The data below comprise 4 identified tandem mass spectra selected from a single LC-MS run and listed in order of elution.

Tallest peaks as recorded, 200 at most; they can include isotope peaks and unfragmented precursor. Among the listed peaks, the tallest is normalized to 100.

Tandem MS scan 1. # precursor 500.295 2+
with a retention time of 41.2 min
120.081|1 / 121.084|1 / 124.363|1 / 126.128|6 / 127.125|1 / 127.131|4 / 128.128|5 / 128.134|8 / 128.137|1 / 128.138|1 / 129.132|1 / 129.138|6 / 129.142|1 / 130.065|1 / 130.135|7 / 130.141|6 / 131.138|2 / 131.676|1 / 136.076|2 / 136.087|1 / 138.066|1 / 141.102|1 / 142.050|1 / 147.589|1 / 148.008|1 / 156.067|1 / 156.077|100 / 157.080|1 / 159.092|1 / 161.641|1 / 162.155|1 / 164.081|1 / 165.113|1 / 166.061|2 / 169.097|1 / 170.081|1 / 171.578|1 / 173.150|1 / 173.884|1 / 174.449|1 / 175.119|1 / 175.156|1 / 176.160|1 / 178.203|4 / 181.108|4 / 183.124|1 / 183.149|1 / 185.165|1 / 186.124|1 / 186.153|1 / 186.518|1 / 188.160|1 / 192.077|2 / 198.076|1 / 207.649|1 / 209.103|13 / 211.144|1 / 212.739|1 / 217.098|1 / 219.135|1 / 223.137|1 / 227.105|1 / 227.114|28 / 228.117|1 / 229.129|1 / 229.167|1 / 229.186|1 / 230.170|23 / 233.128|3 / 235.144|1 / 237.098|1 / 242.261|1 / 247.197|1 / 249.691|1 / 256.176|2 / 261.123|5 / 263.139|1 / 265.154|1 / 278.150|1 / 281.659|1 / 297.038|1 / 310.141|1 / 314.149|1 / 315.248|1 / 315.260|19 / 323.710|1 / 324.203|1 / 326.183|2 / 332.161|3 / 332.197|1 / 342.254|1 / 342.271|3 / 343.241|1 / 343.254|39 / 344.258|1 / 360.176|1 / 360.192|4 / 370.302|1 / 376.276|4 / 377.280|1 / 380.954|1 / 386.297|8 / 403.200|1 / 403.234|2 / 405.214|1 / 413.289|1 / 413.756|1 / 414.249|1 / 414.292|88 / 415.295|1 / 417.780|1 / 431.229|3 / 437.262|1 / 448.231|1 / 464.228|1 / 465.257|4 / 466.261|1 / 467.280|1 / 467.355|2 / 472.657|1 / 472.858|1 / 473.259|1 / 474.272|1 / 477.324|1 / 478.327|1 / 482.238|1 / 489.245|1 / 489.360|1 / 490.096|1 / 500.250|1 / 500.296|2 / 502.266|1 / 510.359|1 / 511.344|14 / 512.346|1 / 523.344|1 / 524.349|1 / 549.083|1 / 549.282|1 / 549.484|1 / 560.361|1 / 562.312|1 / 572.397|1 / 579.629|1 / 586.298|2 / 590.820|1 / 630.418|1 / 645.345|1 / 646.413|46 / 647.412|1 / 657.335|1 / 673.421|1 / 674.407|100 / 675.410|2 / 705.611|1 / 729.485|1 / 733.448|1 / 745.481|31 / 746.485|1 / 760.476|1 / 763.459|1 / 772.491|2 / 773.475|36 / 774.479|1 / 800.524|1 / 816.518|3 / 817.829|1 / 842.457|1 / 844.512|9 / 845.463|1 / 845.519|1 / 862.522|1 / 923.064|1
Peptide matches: {"[+229.1629]-IAPYVAH": 0.98}
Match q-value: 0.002
Annotated peaks:
mz,ion
126.128,reporter
127.125,reporter
127.131,reporter
128.128,reporter
128.134,reporter
128.137,reporter
128.138,reporter
129.132,reporter
129.138,reporter
129.142,reporter
130.135,reporter
130.141,reporter
131.138,reporter
136.076,Imm-Y
138.066,y1-H2O
141.102,int(AP-CO)
156.077,y1
157.080,y1 isotope
169.097,int(AP)
209.103,y2-H2O
227.114,y2
228.117,y2 isotope
230.170,tag ion
233.128,int(PY-CO)
235.144,int(YV-CO)
261.123,int(PY)
263.139,int(YV)
315.260,a1
326.183,y3
332.161,int(APY)
343.254,b1
344.258,b1 isotope
360.192,int(PYV)
386.297,a2
414.292,b2
415.295,b2 isotope
431.229,int(APYV)
489.245,y4
500.296,p 2+
511.344,b3
512.346,b3 isotope
586.298,y5
646.413,a4
647.412,a4 isotope
657.335,y6
674.407,b4
675.410,b4 isotope
745.481,a5
746.485,a5 isotope
773.475,b5
774.479,b5 isotope
816.518,a6
844.512,b6
845.519,b6 isotope

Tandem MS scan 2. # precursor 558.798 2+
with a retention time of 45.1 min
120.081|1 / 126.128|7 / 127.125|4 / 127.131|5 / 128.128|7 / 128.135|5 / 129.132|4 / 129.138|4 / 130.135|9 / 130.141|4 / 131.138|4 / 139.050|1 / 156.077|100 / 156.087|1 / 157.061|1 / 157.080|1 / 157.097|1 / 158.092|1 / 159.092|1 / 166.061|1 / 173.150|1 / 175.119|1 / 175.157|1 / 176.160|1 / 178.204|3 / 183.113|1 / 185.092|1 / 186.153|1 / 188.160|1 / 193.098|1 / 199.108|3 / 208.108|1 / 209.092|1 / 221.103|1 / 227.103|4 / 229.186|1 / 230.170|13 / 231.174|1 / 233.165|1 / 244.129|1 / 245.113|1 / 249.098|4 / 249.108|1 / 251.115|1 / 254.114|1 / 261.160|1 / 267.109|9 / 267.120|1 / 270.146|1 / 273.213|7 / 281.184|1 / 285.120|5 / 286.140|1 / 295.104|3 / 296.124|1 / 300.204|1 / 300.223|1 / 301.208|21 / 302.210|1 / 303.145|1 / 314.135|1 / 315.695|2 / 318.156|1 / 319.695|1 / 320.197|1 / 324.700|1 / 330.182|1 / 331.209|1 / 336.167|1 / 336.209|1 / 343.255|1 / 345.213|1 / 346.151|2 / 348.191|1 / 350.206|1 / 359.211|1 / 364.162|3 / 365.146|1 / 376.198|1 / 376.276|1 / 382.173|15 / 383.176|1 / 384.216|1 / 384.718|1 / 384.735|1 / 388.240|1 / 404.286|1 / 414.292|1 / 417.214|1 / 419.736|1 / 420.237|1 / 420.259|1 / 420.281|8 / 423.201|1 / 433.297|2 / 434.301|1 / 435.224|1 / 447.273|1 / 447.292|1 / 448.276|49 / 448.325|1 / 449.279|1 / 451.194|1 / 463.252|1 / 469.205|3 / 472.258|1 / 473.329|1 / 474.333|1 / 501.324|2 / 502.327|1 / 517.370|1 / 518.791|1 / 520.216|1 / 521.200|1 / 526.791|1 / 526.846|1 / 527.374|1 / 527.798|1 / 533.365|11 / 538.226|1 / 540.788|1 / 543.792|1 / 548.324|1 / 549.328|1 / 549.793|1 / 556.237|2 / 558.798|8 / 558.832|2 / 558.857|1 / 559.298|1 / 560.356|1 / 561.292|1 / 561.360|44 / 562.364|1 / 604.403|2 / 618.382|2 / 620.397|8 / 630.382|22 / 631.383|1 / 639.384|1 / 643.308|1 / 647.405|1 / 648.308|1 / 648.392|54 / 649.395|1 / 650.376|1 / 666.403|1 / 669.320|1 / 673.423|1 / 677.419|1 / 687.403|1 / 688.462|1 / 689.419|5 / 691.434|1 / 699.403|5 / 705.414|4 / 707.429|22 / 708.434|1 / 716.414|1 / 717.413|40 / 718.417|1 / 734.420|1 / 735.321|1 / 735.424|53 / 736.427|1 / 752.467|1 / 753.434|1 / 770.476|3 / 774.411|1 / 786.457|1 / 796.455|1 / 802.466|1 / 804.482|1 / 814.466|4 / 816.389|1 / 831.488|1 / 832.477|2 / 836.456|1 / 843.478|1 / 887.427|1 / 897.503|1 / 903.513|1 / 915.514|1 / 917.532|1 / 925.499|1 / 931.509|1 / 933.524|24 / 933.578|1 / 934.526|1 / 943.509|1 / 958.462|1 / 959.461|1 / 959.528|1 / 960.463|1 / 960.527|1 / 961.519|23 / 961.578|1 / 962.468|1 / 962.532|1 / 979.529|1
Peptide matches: {"[+229.1629]-AFLSSPEH": 0.99}
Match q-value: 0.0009
Annotated peaks:
mz,ion
120.081,Imm-F
126.128,reporter
127.125,reporter
127.131,reporter
128.128,reporter
128.135,reporter
129.132,reporter
129.138,reporter
130.135,reporter
130.141,reporter
131.138,reporter
156.077,y1
157.080,y1 isotope
157.097,int(SP-CO)
185.092,int(SP)
199.108,int(PE-CO)
209.092,int(PE-H2O)
227.103,int(PE)
230.170,tag ion
231.174,tag ion isotope
233.165,int(FL-CO)
261.160,int(FL)
267.109,y2-H2O
273.213,a1
285.120,y2
296.124,int(SPE-H2O)
301.208,b1
302.210,b1 isotope
314.135,int(SPE)
330.182,int(FLS-H2O)
348.191,int(FLS)
364.162,y3-H2O
382.173,y3
383.176,y3 isotope
420.281,a2
435.224,int(FLSS)
448.276,b2
449.279,b2 isotope
451.194,y4-H2O
469.205,y4
533.365,a3
538.226,y5-H2O
549.793,p-H2O 2+
556.237,y5
558.798,p 2+
559.298,p 2+ isotope
561.360,b3
562.364,b3 isotope
620.397,a4
630.382,b4-H2O
631.383,b4-H2O isotope
648.392,b4
649.395,b4 isotope
669.320,y6
707.429,a5
708.434,a5 isotope
717.413,b5-H2O
718.417,b5-H2O isotope
735.424,b5
736.427,b5 isotope
804.482,a6
814.466,b6-H2O
816.389,y7
832.477,b6
933.524,a7
934.526,a7 isotope
943.509,b7-H2O
961.519,b7

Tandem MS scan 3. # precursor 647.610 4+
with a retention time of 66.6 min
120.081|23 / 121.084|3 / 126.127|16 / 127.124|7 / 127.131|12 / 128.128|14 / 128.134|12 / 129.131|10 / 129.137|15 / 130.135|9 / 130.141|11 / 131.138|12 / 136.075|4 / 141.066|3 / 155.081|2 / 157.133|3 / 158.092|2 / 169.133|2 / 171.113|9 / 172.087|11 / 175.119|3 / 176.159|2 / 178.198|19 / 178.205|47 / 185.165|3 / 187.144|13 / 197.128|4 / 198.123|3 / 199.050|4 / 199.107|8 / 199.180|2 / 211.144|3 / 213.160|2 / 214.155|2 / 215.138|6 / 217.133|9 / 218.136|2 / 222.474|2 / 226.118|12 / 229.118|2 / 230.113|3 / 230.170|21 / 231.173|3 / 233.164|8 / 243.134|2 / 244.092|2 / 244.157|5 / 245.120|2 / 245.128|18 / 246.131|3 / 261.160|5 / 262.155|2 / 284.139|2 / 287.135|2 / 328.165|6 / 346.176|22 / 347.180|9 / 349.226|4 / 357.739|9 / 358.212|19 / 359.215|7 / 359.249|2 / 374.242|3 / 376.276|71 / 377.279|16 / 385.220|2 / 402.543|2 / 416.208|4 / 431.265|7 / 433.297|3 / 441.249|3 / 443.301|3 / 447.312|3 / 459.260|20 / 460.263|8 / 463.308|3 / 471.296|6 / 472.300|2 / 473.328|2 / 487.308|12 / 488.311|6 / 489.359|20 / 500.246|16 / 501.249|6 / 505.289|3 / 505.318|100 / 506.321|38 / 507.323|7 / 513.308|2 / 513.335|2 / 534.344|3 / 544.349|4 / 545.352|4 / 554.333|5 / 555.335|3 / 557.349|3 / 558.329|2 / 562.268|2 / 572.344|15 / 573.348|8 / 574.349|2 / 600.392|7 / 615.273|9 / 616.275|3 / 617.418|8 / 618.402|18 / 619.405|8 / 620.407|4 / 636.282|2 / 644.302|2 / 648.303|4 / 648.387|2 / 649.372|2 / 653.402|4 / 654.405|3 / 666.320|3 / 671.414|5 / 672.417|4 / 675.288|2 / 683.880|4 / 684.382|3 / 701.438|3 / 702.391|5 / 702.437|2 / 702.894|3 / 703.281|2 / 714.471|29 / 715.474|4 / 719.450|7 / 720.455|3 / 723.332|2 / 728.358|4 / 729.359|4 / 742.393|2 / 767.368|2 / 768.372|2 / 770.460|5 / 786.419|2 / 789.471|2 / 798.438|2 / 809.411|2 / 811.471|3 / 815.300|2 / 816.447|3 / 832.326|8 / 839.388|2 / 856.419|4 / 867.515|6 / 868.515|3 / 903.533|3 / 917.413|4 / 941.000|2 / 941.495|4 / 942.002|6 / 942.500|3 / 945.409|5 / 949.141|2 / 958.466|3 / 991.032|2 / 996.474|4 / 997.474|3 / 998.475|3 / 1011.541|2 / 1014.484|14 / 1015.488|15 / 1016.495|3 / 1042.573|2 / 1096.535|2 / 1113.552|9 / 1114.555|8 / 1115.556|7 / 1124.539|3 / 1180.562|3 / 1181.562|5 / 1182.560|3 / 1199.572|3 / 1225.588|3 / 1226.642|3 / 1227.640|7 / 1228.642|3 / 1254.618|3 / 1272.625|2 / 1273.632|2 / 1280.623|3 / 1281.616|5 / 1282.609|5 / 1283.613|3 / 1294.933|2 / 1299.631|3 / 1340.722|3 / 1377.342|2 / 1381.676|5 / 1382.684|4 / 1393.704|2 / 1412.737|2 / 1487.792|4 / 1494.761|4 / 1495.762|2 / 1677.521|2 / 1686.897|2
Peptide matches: {"TPFLLVGTQIDLRDDPSTIEK[+229.1629]": 0.99}
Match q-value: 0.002; From protein: Cell division control protein 42 homolog (Cdc42, P60766)
Annotated peaks:
mz,ion
120.081,Imm-F
121.084,Imm-F isotope
126.127,reporter
127.124,reporter
127.131,reporter
128.128,reporter
128.134,reporter
129.131,reporter
129.137,reporter
130.135,reporter
130.141,reporter
131.138,reporter
171.113,a2
199.107,b2
230.170,tag ion
231.173,tag ion isotope
244.157,y2-H2O 2+
287.135,int(GTQ)
328.165,b3-H2O
346.176,b3
347.180,b3 isotope
358.212,int(PFL)
359.215,int(PFL) isotope
359.249,y1-NH3
374.242,int(FLL)
376.276,y1
377.279,y1 isotope
385.220,int(DLR)
431.265,a4
441.249,b4-H2O
459.260,b4
460.263,b4 isotope
471.296,int(PFLL)
472.300,int(PFLL) isotope
487.308,y2-H2O
488.311,y2-H2O isotope
500.246,int(DLRD)
501.249,int(DLRD) isotope
505.318,y2
506.321,y2 isotope
507.323,y2 2nd isotope
544.349,a5
554.333,b5-H2O
555.335,b5-H2O isotope
572.344,b5
573.348,b5 isotope
574.349,b5 2nd isotope
600.392,y3-H2O
618.402,y3
619.405,y3 isotope
620.407,y3 2nd isotope
653.402,b6-H2O
654.405,b6-H2O isotope
671.414,b6
672.417,b6 isotope
701.438,y4-H2O
702.437,y4-H2O isotope
719.450,y4
720.455,y4 isotope
811.471,b8-H2O
903.533,y6

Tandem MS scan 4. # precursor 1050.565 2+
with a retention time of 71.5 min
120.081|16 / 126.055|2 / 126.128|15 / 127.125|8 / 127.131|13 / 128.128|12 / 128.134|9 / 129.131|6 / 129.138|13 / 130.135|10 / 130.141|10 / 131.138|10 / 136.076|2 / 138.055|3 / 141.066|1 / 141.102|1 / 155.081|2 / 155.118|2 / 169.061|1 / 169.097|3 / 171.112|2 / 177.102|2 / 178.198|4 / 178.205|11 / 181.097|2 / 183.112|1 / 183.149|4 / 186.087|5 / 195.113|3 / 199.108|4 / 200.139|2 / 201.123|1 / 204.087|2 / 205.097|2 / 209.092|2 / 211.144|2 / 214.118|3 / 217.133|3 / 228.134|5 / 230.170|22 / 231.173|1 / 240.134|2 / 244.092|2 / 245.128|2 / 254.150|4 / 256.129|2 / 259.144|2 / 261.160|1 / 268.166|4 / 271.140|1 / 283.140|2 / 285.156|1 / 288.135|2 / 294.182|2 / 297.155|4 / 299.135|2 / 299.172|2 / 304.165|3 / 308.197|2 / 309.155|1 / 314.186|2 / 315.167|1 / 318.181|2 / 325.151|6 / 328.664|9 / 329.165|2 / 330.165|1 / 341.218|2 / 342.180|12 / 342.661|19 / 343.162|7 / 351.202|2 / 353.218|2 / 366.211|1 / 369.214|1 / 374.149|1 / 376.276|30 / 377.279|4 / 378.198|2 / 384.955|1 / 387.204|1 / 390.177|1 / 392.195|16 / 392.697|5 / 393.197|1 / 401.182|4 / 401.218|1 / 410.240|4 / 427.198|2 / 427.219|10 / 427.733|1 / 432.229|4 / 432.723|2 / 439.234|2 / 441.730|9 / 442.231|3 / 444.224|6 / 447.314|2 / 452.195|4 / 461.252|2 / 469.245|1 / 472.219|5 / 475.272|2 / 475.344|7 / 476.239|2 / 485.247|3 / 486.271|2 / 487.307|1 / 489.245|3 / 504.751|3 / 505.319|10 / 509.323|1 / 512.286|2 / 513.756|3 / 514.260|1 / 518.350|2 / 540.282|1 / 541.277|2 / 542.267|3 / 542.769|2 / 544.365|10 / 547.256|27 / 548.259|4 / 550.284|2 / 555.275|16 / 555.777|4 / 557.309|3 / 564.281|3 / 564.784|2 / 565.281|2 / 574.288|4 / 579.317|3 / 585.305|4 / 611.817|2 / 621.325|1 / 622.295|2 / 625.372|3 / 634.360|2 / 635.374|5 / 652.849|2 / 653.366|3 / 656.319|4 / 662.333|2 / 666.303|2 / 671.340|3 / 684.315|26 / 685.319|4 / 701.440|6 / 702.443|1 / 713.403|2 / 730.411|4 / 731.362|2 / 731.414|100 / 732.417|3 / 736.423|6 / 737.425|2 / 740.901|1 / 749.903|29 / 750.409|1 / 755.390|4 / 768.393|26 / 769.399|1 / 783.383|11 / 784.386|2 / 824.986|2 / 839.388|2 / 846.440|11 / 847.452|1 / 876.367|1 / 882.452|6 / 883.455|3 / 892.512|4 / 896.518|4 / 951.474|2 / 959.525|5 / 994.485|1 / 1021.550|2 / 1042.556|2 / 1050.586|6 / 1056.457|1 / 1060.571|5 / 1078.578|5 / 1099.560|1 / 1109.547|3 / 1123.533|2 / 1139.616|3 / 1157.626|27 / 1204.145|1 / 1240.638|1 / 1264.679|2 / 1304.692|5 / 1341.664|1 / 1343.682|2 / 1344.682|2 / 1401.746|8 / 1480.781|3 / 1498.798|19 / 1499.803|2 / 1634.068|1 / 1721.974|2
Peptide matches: {"ANVGFLPPFPTLDPEEK[+229.1629]": 0.99}
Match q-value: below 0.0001; From protein: Afamin (Afm, O89020)
Annotated peaks:
mz,ion
120.081,Imm-F
126.128,reporter
127.125,reporter
127.131,reporter
128.128,reporter
128.134,reporter
129.131,reporter
129.138,reporter
130.135,reporter
130.141,reporter
131.138,reporter
169.061,b2-NH3
171.112,int(PT-CO)
177.102,int(GF-CO)
181.097,int(PT-H2O)
183.149,int(LP-CO)
186.087,b2
195.113,int(PP)
199.108,int(PT)
205.097,int(GF)
211.144,int(LP)
214.118,int(NV)
217.133,int(PF-CO)
230.170,tag ion
231.173,tag ion isotope
245.128,int(PF)
261.160,int(FL)
271.140,int(NVG)
285.156,b3
304.165,int(VGF)
308.197,int(LPP)
318.181,int(GFL)
325.151,b4-NH3
330.165,int(TLD)
342.180,b4
376.276,y1
377.279,y1 isotope
427.219,int(PTLD)
439.234,int(PPFP)
461.252,a5
472.219,b5-NH3
487.307,y2-H2O
489.245,b5
505.319,y2
540.282,int(PPFPT)
579.317,y8 2+
585.305,b6-NH3
634.360,y3
652.849,y9 2+
653.366,int(PPFPTL)
671.340,int(PFPTLD)
713.403,y4-H2O
731.414,y4
732.417,y4 isotope
740.901,y11-H2O 2+
749.903,y11 2+
750.409,y11 2+ isotope
846.440,y5
959.525,y6
1042.556,y7-H2O
1060.571,y7
1139.616,y8-H2O
1157.626,y8
1304.692,y9
1401.746,y10
1480.781,y11-H2O
1498.798,y11
1499.803,y11 isotope

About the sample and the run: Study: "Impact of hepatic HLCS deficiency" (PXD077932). The specimen is from Mus musculus. The sample: run type: fraction series; material: liver; genotype: Hlcs floxed; time: 24 h fasted; tmt mix: eGFP-injected control and iCre-injected Hlcs liver knockout; fraction: 3. Protein cleavage by trypsin. Instrument: Orbitrap Fusion Lumos (fragmentation by HCD).